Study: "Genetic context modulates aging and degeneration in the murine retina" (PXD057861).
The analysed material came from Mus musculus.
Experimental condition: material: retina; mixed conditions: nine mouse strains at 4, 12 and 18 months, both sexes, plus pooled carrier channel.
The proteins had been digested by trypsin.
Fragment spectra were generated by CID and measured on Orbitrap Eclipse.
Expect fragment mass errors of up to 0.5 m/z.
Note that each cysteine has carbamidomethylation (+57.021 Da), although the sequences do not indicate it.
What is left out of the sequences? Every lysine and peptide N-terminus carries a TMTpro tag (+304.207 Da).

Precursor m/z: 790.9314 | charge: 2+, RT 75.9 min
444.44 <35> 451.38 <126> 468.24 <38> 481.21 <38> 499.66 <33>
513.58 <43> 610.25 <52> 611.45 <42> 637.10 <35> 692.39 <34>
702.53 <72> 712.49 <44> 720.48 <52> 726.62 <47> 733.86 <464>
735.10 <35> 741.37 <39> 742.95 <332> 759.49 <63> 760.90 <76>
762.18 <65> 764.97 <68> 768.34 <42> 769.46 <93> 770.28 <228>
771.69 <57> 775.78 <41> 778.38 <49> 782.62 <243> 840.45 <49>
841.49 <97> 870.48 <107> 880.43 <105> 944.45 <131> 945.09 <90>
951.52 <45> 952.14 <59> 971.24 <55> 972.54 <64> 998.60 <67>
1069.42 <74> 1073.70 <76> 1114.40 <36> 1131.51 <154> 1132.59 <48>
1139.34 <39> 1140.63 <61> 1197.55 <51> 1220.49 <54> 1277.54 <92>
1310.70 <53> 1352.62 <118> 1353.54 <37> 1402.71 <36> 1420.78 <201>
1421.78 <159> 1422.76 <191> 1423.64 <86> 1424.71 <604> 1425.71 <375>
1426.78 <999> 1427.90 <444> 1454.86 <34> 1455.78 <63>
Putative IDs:
* GFTMQQAAGLRP: 0.50
Peak identities: 481.21 -> a2 | 712.49 -> y7 | 733.86 -> b11++ | 741.37 -> b4 | 840.45 -> y8 | 841.49 -> a5